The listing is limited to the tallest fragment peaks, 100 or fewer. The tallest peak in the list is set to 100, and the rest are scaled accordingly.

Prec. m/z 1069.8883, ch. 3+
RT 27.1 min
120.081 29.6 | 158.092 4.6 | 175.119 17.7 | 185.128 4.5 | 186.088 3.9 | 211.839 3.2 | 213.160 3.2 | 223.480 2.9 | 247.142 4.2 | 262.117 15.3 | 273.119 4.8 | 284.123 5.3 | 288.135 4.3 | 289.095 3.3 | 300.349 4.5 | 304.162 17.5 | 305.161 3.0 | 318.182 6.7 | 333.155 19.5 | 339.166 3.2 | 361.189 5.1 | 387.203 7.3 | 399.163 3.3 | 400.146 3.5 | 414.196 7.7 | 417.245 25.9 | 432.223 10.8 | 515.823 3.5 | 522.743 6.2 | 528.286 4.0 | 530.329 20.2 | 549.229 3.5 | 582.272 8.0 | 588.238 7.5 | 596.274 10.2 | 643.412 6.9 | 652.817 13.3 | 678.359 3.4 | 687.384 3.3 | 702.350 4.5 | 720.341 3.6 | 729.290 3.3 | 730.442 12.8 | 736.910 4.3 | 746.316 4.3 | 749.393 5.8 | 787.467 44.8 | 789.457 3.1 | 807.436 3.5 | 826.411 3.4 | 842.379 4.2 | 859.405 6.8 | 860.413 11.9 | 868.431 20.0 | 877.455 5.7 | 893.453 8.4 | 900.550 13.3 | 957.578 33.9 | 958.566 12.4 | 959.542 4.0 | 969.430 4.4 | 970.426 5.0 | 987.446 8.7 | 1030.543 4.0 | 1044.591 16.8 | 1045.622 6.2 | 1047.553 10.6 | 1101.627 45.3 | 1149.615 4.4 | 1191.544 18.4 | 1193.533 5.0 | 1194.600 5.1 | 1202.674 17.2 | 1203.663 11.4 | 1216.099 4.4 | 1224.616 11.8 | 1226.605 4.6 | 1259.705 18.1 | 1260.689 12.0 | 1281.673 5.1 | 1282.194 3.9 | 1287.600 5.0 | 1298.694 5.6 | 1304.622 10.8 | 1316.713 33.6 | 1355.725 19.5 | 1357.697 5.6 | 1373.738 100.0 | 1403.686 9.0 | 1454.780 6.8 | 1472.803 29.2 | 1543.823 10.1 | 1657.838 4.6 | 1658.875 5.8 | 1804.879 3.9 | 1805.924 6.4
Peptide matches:
1. LADNC[Propionamide]TGLQGFLVFNAVGGGTGSGLGSLLLER 0.90
Modifications: propionamide on C5
Theoretical neutral mass: 3206.6394 Da
Error: +1.1 ppm
Intensity explained: 71%
Backbone bonds with an ion: 27 of 31
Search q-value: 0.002
Residues the ladder does not order: L1-A2, T6-G7, G10-F11, F14-N15
Fragment ions: {"120.081": "Imm-F", "158.092": "y1-NH3", "175.119": "y1", "185.128": "b2", "186.088": "QG internal", "213.160": "LV internal", "247.142": "VF internal", "262.117": "FN internal", "273.119": "GGGT internal", "289.095": "NC[Propionamide] internal", "304.162": "y2", "318.182": "GFL internal", "333.155": "QGF internal", "361.189": "VFN internal", "414.196": "b4", "417.245": "y3", "432.223": "VFNA internal", "530.329": "y4", "588.238": "b5", "643.412": "y5", "678.359": "y15-H2O^2", "687.384": "y15^2", "729.290": "b7-NH3", "730.442": "y6", "736.910": "y16^2", "746.316": "b7", "787.467": "y7", "842.379": "b8-NH3", "859.405": "b8", "900.550": "y8", "957.578": "y9", "969.430": "b9-H2O", "970.426": "b9-NH3", "987.446": "b9", "1044.591": "y10", "1101.627": "y11", "1191.544": "b11", "1202.674": "y12", "1259.705": "y13", "1287.600": "b12-NH3", "1298.694": "y14-H2O", "1304.622": "b12", "1316.713": "y14", "1355.725": "y15-H2O", "1373.738": "y15", "1403.686": "b13", "1454.780": "y29^2", "1472.803": "y16", "1543.823": "y17"}

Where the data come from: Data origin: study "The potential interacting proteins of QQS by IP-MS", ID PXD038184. The sample comes from Arabidopsis thaliana. The digest was prepared with trypsin. Setup: LTQ, HCD.